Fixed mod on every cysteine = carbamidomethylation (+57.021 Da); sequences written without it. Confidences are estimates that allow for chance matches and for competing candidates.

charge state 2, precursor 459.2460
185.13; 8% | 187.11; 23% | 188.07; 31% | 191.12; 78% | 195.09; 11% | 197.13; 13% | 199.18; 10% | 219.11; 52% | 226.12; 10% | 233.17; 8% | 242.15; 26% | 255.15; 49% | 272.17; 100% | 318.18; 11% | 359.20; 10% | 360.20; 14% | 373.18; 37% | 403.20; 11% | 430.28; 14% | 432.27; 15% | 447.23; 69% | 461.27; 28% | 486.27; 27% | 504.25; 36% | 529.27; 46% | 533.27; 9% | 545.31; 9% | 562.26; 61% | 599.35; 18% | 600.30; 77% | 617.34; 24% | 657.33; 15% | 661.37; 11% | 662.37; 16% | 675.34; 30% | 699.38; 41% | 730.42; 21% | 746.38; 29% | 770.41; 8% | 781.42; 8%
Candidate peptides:
* AFVAAGEPR (very high)
Elemental formula: C41H64N12O12
Explained intensity: 43%
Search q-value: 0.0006
Neutral mass: 916.477 Da
Peak identities:
191.12,a2
219.11,b2
242.15,int(VAA)
255.15,y2-NH3
272.17,y2
318.18,b3
529.27,y5
600.30,y6
699.38,y7

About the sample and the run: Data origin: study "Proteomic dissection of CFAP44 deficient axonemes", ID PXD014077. The sample originates from Leishmania mexicana MHOM/GT/2001/U1103. The peptides result from digestion with trypsin. Which instrument and fragmentation? Q Exactive and HCD.